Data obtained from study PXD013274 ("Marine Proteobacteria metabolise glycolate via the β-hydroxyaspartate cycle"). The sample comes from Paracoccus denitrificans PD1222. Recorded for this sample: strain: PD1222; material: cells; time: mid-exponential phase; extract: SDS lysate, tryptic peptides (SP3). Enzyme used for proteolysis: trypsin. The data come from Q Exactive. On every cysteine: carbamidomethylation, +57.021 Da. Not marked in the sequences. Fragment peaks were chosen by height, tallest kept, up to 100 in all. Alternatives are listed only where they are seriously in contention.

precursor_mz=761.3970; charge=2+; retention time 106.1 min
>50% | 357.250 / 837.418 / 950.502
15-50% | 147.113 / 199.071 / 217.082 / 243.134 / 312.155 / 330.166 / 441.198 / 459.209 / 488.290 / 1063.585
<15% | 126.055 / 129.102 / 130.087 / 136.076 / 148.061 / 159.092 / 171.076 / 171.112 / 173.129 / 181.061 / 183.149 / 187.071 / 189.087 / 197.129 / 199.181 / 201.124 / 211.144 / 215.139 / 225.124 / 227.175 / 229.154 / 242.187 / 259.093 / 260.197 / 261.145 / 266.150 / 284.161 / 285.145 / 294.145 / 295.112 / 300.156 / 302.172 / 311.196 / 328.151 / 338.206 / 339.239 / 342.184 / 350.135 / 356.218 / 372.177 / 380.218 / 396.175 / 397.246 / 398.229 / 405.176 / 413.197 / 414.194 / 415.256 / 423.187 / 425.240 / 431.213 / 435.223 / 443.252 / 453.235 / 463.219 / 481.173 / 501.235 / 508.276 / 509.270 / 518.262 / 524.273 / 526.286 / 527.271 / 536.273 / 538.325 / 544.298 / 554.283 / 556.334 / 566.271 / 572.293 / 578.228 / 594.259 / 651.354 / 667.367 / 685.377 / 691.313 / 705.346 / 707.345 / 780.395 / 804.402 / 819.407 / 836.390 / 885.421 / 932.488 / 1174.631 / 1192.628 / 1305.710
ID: ESLEILGEYMPLK
Conf.: 99%
PTMs: none
Molecular formula: C69H112N14O22S
Mass error: -0.1 ppm
Cleavages seen: 11 of 12
Protein: DUF4910 domain-containing protein (Pden_0089, A1AY62)
Residues: 25-37
Organism: Paracoccus denitrificans
Neutral mass: 1520.779 Da
Order not shown by the fragments: E1-S2
Fragment annotation:
129.102 y1-H2O
130.087 y1-NH3
136.076 immonium Y
147.113 y1
171.112 internal LG
173.129 internal SL-CO
183.149 internal PL-CO
187.071 internal GE
189.087 a2
199.071 b2-H2O
199.181 internal IL-CO
201.124 internal SL
211.144 internal PL
215.139 internal LE-CO
217.082 b2
225.124 internal LE-H2O
227.175 internal IL
242.187 y2-H2O
243.134 internal LE
260.197 y2
295.112 internal YM
300.156 internal LGE
302.172 a3
312.155 b3-H2O
330.166 b3
338.206 internal LEI-H2O
339.239 y3-H2O
342.184 internal MPL
350.135 internal GEY
356.218 internal LEI
357.250 y3
431.213 a4
441.198 b4-H2O
443.252 internal SLEI
459.209 b4
463.219 internal LGEY
481.173 internal GEYM
488.290 y4
544.298 a5
554.283 b5-H2O
572.293 b5
651.354 y5
667.367 b6-H2O
685.377 b6
780.395 y6
819.407 y7-H2O
837.418 y7
932.488 y8-H2O
950.502 y8
1063.585 y9
1192.628 y10
1305.710 y11